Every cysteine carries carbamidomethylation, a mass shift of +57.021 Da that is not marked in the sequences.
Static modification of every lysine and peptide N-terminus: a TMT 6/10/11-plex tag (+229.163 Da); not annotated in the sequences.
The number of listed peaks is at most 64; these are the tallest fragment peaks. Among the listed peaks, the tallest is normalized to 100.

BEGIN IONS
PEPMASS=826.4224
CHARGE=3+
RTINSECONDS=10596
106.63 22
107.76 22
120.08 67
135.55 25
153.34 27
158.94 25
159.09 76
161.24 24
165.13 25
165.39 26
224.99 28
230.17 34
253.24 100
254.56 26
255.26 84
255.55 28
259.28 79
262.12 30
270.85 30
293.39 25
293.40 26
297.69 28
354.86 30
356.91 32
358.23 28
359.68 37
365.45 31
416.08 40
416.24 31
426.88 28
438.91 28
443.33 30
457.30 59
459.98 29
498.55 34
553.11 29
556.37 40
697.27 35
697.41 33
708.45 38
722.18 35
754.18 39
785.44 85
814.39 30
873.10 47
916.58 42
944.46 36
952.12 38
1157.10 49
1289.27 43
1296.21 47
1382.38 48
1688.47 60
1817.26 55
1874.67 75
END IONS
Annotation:
m/z 120.08: Imm-F
m/z 159.09: Imm-W
m/z 230.17: whole tag
m/z 358.23: b1+
m/z 457.30: b2+
m/z 556.37: b3+
m/z 697.41: y4+
m/z 785.44: b5+
What it could be:
  QVVNDWSGQDFQFSSFK, probability 0.90
Theoretical neutral mass: 2476.2429 Da | Precursor mass error: +1.0 ppm | Bond coverage: 5 of 16 | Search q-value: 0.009 | Protein: Dynein heavy chain, axonemal (MGAL_10B085544, A0A8B6FT09) | Measured neutral mass: 2476.245 Da | Order not shown by the fragments: N4-D5, W6-F13, S14-K17

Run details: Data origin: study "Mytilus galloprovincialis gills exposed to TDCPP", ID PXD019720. organism=Mytilus galloprovincialis. Recorded for this sample: run type: fraction series; material: gills; mixed conditions: control, solvent control (acetone) and TDCPP 10 µg/L at 7 and 28 days; extract: high pH reversed-phase peptide fraction; fraction: fraction 6. The sample was digested using trypsin. Run on LTQ Orbitrap Elite.